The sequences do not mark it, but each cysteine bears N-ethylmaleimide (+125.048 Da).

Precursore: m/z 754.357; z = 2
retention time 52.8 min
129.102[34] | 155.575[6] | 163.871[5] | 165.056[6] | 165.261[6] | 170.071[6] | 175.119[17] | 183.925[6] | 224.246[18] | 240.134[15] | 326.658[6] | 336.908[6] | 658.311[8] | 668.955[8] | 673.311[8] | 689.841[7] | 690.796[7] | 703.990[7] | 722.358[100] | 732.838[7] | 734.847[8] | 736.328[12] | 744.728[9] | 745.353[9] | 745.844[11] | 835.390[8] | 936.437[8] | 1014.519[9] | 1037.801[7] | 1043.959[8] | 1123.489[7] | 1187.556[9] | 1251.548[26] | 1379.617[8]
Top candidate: KQEGETVGDM(ox)LER [secure]
PTMs: oxidation on M10
Molecular formula: C60H102N18O25S
Calculated mass: 1506.6984 Da
Explained intensity: 55%
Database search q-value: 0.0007
Measured neutral mass: 1506.699 Da
Interpreted peaks:
129.102[34] [n/a] | 155.575[6] [n/a] | 163.871[5] [n/a] | 165.056[6] [n/a] | 165.261[6] [n/a] | 170.071[6] [n/a] | 175.119[17] [y1] | 183.925[6] [n/a] | 224.246[18] [n/a] | 240.134[15] [b2-NH3] | 326.658[6] [n/a] | 336.908[6] [n/a] | 658.311[8] [n/a] | 668.955[8] [n/a] | 673.311[8] [b6] | 689.841[7] [n/a] | 690.796[7] [n/a] | 703.990[7] [n/a] | 722.358[100] [prec-CH4SO^2] | 732.838[7] [n/a] | 734.847[8] [n/a] | 736.328[12] [y6] | 744.728[9] [n/a] | 745.353[9] [prec-H2O^2] | 745.844[11] [prec-NH3^2] | 835.390[8] [y7] | 936.437[8] [y8] | 1014.519[9] [n/a] | 1037.801[7] [n/a] | 1043.959[8] [n/a] | 1123.489[7] [n/a] | 1187.556[9] [y11-CH4SO] | 1251.548[26] [y11] | 1379.617[8] [y12]

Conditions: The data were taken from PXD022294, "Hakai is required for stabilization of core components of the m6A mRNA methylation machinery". This sample is of Drosophila melanogaster origin. Sample conditions: strain: S2R+; material: cells; genotype: control knockdown (lacZ dsRNA). Peptides were generated by digestion with trypsin. Peptides were fragmented with HCD and the spectra were recorded on Q Exactive Plus.